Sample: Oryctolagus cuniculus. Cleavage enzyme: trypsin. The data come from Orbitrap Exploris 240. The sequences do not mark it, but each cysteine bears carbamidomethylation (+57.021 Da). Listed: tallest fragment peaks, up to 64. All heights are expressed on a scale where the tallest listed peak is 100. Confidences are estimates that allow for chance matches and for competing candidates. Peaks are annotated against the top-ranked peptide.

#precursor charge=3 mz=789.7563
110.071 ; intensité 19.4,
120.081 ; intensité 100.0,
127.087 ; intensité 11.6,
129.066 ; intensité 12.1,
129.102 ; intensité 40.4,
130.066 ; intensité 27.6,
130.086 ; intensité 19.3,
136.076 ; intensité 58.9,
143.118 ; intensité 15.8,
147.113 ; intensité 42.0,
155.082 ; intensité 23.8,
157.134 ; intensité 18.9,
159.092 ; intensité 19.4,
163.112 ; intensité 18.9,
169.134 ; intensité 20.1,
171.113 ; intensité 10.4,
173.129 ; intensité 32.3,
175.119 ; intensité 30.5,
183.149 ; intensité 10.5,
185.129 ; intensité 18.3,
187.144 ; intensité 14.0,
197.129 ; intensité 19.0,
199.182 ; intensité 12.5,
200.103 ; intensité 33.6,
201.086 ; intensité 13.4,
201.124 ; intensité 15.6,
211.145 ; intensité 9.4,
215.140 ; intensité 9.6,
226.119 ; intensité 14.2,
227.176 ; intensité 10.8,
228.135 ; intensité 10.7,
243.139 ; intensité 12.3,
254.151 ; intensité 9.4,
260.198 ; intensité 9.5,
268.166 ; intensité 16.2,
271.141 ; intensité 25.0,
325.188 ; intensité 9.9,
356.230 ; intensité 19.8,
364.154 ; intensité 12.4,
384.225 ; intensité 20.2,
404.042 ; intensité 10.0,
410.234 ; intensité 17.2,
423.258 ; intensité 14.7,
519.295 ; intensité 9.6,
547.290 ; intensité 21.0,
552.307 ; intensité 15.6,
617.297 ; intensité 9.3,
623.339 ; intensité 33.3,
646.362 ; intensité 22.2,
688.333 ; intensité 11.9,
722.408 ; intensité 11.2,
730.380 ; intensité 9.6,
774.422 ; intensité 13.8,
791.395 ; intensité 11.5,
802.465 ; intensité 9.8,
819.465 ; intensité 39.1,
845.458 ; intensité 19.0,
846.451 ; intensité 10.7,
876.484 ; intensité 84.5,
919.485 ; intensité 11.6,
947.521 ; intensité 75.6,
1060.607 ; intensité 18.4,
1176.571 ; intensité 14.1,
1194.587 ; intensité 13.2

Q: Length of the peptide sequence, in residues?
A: It has 23 residues.

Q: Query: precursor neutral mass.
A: 2366.247 Da, calculated as (m/z − 1.00728) × 3.

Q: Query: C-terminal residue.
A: Lysine (K)

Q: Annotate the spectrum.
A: 147.113 -> y1 | 260.198 -> y2 | 423.258 -> y3 | 552.307 -> y4 | 623.339 -> y5 | 722.408 -> y6 | 819.465 -> y7 | 410.234 -> y7 2+ | 876.484 -> y8 | 947.521 -> y9 | 1060.607 -> y10 | 129.066 -> b2 | 200.103 -> b3 | 271.141 -> b4 | 384.225 -> b5 | 547.290 -> b6 | 646.362 -> b7 | 774.422 -> b8 | 845.458 -> b9 | 1194.587 -> b12 | 129.102 -> y1-H2O | 130.086 -> y1-NH3 | 1176.571 -> b12-H2O | 356.230 -> a5 | 519.295 -> a6 | 127.087 -> int(GP-CO) | 143.118 -> int(VA-CO) | 155.082 -> int(GP) | 157.134 -> int(AL-CO) | 169.134 -> int(PV-CO) | 171.113 -> int(VA) | 173.129 -> int(SL-CO) | 185.129 -> int(AL) | 197.129 -> int(PV) | 199.182 -> int(LL-CO) | 201.086 -> int(AE) | 201.124 -> int(SL) | 226.119 -> int(AGP) | 227.176 -> int(LL) | 228.135 -> int(VQ) | 254.151 -> int(GPV) | 268.166 -> int(PVA) | 325.188 -> int(AGPV) | 364.154 -> int(AEY) | 120.081 -> imm(F) | 136.076 -> imm(Y)

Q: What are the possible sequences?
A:
- AGAALYVQAFDSLLAGPVAEYLK, almost certain, 99%

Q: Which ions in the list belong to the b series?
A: b2, b3, b4, b5, b6, b7, b8, b9 and b12.

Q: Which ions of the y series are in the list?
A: y1, y2, y3, y4, y5, y6, y7, y8, y9 and y10.